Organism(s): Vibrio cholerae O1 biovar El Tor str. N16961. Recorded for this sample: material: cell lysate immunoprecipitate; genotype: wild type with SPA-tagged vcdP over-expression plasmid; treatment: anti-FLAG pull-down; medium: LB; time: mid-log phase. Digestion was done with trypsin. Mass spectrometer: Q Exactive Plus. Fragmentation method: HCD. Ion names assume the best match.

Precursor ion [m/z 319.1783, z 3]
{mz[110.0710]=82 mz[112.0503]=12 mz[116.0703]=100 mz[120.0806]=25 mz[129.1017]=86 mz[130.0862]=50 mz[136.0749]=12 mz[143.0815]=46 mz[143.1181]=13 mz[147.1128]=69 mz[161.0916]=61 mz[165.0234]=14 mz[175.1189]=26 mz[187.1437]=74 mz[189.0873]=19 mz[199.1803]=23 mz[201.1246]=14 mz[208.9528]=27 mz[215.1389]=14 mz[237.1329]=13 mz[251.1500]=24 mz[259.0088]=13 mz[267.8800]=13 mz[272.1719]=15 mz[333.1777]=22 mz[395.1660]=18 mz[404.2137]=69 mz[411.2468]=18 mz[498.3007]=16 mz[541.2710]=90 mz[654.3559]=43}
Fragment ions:
imm H: 110.0710
y1-H2O+: 129.1017
y1-NH3+: 130.0862
y1+: 147.1128
a2+: 161.0916
TL-CO internal: 187.1437
b2+: 189.0873
TL internal: 215.1389
IH internal: 251.1500
y3+: 333.1777
HAGE internal: 395.1660
y4+: 404.2137
y5+: 541.2710
y6+: 654.3559
Candidates:
  STLIHAGEK, 0.99
Chemical formula: C41H70N12O14
Intensity explained: 64%
From protein: Cyclic AMP receptor protein (VC_2614, Q9KNW6)
Protein positions: 28-36
Neutral mass: 954.513 Da